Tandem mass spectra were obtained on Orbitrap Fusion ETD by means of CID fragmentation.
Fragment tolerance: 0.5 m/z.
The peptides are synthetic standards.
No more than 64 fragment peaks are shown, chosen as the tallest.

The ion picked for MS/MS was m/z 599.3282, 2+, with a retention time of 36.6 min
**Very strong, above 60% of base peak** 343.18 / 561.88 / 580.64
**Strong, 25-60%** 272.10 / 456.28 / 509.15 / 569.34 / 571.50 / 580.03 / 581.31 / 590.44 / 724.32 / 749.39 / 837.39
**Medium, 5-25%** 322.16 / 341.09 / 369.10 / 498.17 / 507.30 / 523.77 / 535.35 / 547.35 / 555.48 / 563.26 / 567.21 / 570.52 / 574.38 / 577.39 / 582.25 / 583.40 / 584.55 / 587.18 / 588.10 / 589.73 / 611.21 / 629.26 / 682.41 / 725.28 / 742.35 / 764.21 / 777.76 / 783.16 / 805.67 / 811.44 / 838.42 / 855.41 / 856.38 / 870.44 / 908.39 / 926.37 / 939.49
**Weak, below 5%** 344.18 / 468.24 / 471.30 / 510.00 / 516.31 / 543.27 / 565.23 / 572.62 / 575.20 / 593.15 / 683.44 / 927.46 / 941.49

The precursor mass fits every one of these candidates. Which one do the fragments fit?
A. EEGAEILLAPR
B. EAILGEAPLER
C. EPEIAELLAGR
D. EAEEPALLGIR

Candidate A.

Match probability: 99%
Explained peaks:
mz,ion
272.10,y2
343.18,y3
456.28,y4
569.34,y5
682.41,y6
811.44,y7
939.49,y9
629.26,b6
742.35,b7
855.41,b8
926.37,b9
369.10,b4-H2O
498.17,b5-H2O
611.21,b6-H2O
724.32,b7-H2O
837.39,b8-H2O
908.39,b9-H2O
590.44,precursor-H2O++
570.52,y5 13C
683.44,y6 13C
725.28,b7-H2O 13C
838.42,b8-H2O 13C
856.38,b8 13C
927.46,b9 13C